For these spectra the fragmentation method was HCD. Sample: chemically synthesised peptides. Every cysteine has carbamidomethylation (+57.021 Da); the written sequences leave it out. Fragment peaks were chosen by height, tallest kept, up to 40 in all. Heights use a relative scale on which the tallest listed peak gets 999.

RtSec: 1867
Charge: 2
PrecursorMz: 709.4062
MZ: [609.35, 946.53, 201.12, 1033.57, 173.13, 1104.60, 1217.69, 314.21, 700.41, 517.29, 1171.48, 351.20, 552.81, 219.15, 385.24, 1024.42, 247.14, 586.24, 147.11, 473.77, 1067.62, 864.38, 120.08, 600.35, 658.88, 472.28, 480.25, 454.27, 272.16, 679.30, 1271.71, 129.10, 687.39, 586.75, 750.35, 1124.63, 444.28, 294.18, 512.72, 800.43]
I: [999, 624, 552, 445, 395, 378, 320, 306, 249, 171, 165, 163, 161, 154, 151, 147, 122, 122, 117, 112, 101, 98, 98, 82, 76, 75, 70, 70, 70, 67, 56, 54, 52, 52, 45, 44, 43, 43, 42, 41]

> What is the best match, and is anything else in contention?
TVLASPQKIEGFK
Confidence: 0.99

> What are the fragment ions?
120.08 imm(F), 129.10 y(1)-H2O, 147.11 y(1), 173.13 a(2), 201.12 b(2), 272.16 int. LAS, 294.18 y(2), 314.21 b(3), 351.20 y(3), 385.24 b(4), 444.28 a(5), 454.27 b(5)-H2O, 472.28 b(5), 473.77 y(8)^2, 480.25 y(4), 517.29 y(9)^2, 552.81 y(10)^2, 600.35 y(11)-H2O^2, 609.35 y(11)^2, 658.88 y(12)^2, 700.41 prec-H2O^2, 946.53 y(8), 1033.57 y(9), 1067.62 b(10), 1104.60 y(10), 1124.63 b(11), 1217.69 y(11), 1271.71 b(12)

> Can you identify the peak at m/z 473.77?
The signal at m/z 473.77 corresponds to y(8)^2, namely the last 8 residues (PQKIEGFK), charge 2+.

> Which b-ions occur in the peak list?
b2, b3, b4, b5, b10, b11 and b12.

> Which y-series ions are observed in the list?
y1, y2, y3, y4, y8, y9, y10, y11 and y12.